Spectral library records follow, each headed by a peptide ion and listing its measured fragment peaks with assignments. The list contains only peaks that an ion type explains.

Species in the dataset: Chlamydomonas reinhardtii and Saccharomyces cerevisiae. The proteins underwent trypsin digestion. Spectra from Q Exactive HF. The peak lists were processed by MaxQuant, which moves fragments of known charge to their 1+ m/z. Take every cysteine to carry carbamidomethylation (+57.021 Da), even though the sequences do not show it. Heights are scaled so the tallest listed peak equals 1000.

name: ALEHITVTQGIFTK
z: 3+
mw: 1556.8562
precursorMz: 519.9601
peaks:
- [110.072, 315, "H immonium"]
- [120.081, 496, "F immonium"]
- [129.102, 564, "y(1)-H2O"]
- [130.087, 292, "y(1)-NH3"]
- [147.113, 454, "y(1)"]
- [157.134, 441, "a(2)"]
- [185.128, 197, "b(2)"]
- [248.160, 370, "y(2)"]
- [267.108, 235, "int EH"]
- [395.229, 523, "y(3)"]
- [451.227, 300, "b(4)"]
- [496.277, 196, "y(13)+++"]
- [564.313, 259, "b(5)"]
- [565.333, 1000, "y(5)"]
- [647.351, 464, "b(6)-H2O"]
- [665.360, 517, "b(6)"]
- [676.366, 454, "y(6)-NH3"]
- [693.393, 318, "y(6)"]
- [746.417, 303, "b(7)-H2O"]
- [794.439, 383, "y(7)"]
Confidence: 99%

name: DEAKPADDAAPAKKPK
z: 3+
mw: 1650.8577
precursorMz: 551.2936
peaks:
- [129.102, 1000, "y(1)-H2O"]
- [130.087, 47, "y(1)-NH3"]
- [141.102, 79, "int PA-CO"]
- [147.113, 132, "y(1)"]
- [169.098, 87, "int PA"]
- [200.140, 168, "int AK"]
- [217.082, 125, "a(2)"]
- [226.155, 109, "y(2)-H2O"]
- [244.166, 414, "y(2)"]
- [245.077, 183, "b(2)"]
- [257.198, 46, "int KK"]
- [284.123, 51, "int PAD"]
- [297.193, 123, "int AKP"]
- [372.261, 46, "y(3)"]
- [421.681, 49, "b(8)++"]
- [425.284, 101, "int PAKK"]
- [470.188, 56, "int PADDA"]
- [571.394, 63, "y(5)"]
- [668.444, 924, "y(6)"]
- [842.345, 231, "b(8)"]
- [913.386, 151, "b(9)"]
- [1208.662, 186, "y(12)"]
Confidence: 99%

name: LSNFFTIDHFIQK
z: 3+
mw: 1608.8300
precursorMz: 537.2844
peaks:
- [120.081, 1000, "F immonium"]
- [129.102, 630, "y(1)-H2O"]
- [130.086, 159, "y(1)-NH3"]
- [147.113, 268, "y(1)"]
- [173.129, 312, "a(2)"]
- [201.124, 353, "b(2)"]
- [258.144, 239, "y(2)-NH3"]
- [349.151, 152, "int SNF"]
- [672.383, 212, "y(5)"]
- [787.408, 143, "y(6)"]
- [1001.541, 439, "y(8)"]
- [1148.603, 262, "y(9)"]
Confidence: 99%

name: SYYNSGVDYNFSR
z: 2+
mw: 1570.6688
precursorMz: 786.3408
peaks:
- [120.081, 113, "F immonium"]
- [136.076, 933, "Y immonium"]
- [175.119, 241, "y(1)"]
- [202.083, 77, "int NS"]
- [223.108, 1000, "a(2)"]
- [251.103, 440, "b(2)"]
- [262.150, 112, "y(2)"]
- [278.114, 264, "int YN"]
- [409.218, 67, "y(3)"]
- [414.165, 65, "b(3)"]
- [523.262, 156, "y(4)"]
- [686.325, 573, "y(5)"]
- [801.352, 682, "y(6)"]
- [900.423, 175, "y(7)"]
- [957.440, 593, "y(8)"]
- [1044.475, 663, "y(9)"]
- [1141.490, 200, "y(10)-NH3"]
- [1158.514, 569, "y(10)"]
- [1304.557, 119, "y(11)-NH3"]
- [1321.584, 245, "y(11)"]
Confidence: 99%